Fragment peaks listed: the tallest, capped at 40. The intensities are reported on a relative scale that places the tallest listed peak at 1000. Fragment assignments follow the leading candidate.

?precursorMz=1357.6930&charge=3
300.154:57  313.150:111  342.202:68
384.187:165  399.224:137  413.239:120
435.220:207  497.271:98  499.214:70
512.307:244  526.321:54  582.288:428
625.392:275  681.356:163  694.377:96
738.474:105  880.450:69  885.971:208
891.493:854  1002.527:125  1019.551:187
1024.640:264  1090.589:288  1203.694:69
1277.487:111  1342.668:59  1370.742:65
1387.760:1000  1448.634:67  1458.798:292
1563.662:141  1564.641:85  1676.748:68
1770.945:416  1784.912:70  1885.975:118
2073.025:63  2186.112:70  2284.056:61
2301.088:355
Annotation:
ion	m/z
y4	435.220
y5	582.288
y6	681.356
y8	891.493
y9	1019.551
y10	1090.589
y13	1387.760
y13^2	694.377
y14	1458.798
y17	1770.945
y17^2	885.971
y18	1885.975
b3	342.202
b4	413.239
b5	512.307
b6	625.392
b7	738.474
b10	1024.640
b17	1784.912
b20	2073.025
b21	2186.112
b26^2	1342.668
y9-17	1002.527
y13-17	1370.742
int(DLA)	300.154
int(PSQ)	313.150
int(PSQA)	384.187
int(DLAV)	399.224
int(PSLAQ)	497.271
Possible sequences:
1. IDLAVLLGKTPSSMENDSSNLDPSQAPSLAQPLVFSNSK [almost certain]
Molecular formula: C176H288N46O62S
Theoretical neutral mass: 4070.0518 Da
Mass error: +1.3 ppm
Share of listed intensity explained: 85%
Cleavages seen: 18 of 38
Stretches of unproven order: I1-L3, G8-T10, P11-D17, S18-N20, P23-Q25, P27-L29, P32-L33, S36-K39

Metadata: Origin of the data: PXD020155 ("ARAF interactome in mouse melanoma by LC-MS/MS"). The sample was prepared from Mus musculus. The sample: strain: NRAS-mutated mouse melanoma cells; material: cultured melanoma cells; medium: HAM F-12 with 10% fetal bovine serum; extract: anti-ARAF immunoprecipitation, on-bead tryptic digest. Cleavage enzyme: trypsin. Spectra from Q Exactive HF-X, fragmentation method HCD.